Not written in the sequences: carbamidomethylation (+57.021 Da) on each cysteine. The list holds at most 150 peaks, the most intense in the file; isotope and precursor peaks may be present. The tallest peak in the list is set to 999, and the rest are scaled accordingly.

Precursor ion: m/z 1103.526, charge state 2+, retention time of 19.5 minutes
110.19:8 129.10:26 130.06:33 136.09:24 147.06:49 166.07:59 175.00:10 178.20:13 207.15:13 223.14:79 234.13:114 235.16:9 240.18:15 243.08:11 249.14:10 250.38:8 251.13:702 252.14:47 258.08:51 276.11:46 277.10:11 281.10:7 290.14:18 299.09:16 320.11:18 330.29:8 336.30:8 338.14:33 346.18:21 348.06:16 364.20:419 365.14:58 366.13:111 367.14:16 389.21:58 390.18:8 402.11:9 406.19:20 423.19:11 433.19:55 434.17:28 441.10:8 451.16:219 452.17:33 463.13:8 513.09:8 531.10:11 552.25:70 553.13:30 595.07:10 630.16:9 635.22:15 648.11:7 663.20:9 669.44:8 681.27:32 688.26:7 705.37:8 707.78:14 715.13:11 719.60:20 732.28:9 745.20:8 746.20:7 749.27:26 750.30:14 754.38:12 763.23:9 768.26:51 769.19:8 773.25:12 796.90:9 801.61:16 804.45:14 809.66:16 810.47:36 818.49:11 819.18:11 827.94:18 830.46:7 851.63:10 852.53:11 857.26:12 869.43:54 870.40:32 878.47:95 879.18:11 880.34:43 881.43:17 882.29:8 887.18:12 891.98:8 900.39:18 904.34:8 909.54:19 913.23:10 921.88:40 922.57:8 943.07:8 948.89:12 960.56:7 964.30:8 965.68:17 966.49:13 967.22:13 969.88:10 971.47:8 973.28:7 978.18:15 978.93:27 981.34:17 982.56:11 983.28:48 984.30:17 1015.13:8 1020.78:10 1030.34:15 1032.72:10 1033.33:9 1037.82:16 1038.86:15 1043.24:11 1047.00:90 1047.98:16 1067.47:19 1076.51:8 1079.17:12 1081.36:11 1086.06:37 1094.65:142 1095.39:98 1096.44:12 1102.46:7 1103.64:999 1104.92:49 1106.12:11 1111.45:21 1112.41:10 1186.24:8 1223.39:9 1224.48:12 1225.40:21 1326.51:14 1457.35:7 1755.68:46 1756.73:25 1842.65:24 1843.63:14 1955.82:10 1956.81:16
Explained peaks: 129.10 (y1-H2O) | 130.06 (y1-NH3) | 136.09 (imm(Y)) | 147.06 (y1) | 223.14 (a2) | 234.13 (b2-NH3) | 251.13 (b2) | 258.08 (y2-H2O) | 276.11 (y2) | 346.18 (b3-H2O) | 364.20 (b3) | 365.14 (b3 13C) | 389.21 (y3) | 390.18 (y3 13C) | 433.19 (b4-H2O) | 451.16 (b4) | 452.17 (b4 13C) | 552.25 (y4) | 553.13 (y4 13C) | 635.22 (b6) | 681.27 (y5) | 749.27 (b7) | 768.26 (y6) | 769.19 (y6 13C) | 869.43 (y7) | 870.40 (y7 13C) | 878.47 (y15^2+) | 880.34 (b8) | 881.43 (b8 13C) | 921.88 (y16^2+) | 981.34 (b9) | 983.28 (y8) | 984.30 (y8 13C) | 1047.00 (y18^2+) | 1067.47 (a10) | 1094.65 (precursor-H2O^2+) | 1095.39 (b10) | 1096.44 (b10 13C) | 1111.45 (y9) | 1112.41 (y9 13C) | 1225.40 (y10) | 1326.51 (y11) | 1755.68 (y15) | 1756.73 (y15 13C) | 1842.65 (y16) | 1843.63 (y16 13C)
Interpretation: LHISPSNMTNQNTSEYLEK 99%
Mods: none
Molecular formula: C93H148N26O34S
Theoretical neutral mass: 2205.0372 Da
Share of listed intensity explained: 56%
Bonds covered: 17 of 18
Residues whose order the peaks leave open: P5-S6

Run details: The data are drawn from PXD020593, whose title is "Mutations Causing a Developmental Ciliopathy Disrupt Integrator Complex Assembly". The study's record names Drosophila melanogaster and Homo sapiens. The sample: strain: S2. The protease here was trypsin. Run on Orbitrap Fusion. Low-resolution MS/MS; allow 0.5 m/z on fragment masses.